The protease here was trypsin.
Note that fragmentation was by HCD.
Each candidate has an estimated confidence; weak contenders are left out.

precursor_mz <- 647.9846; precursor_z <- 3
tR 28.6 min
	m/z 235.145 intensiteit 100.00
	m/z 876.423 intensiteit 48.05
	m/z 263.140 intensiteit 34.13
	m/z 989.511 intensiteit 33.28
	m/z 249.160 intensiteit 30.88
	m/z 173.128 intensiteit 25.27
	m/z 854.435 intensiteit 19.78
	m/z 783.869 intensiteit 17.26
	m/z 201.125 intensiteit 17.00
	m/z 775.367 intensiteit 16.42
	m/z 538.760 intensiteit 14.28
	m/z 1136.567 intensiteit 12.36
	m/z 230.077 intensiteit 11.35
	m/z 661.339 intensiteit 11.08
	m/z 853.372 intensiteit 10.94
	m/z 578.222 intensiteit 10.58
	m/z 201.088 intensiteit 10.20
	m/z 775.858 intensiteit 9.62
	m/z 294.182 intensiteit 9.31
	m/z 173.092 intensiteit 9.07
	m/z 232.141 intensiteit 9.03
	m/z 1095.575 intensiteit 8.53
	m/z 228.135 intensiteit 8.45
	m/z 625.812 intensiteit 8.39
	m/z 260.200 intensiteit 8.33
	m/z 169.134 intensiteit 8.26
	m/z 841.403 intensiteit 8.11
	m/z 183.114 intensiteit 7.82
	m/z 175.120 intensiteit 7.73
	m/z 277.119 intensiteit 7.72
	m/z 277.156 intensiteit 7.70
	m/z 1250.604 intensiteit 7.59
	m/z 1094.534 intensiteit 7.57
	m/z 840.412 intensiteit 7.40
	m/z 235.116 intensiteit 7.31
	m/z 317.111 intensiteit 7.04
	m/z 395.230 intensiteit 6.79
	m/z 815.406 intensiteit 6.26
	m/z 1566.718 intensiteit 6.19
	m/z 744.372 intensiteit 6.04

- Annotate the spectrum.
  294.182 → y2
395.230 → y3
661.339 → y5
775.367 → y6
876.423 → y7
989.511 → y8
1136.567 → y9
1250.604 → y10
625.812 → y10++
1566.718 → y13
783.869 → y13++
840.412 → y14++
263.140 → b2
277.156 → y2-NH3
235.145 → a2
173.128 → IS-CO internal
183.114 → IS-H2O internal
201.125 → IS internal
230.077 → ND internal
317.111 → SND internal

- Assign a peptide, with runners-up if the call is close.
  VYISNDNFITNHETFK
Certainty: 99%

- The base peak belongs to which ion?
  Peak at m/z 235.145, assigned a2: the first 2 residues (VY), charge 1+, minus CO.

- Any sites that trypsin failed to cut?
  Zero missed sites.

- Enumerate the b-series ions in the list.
  b2.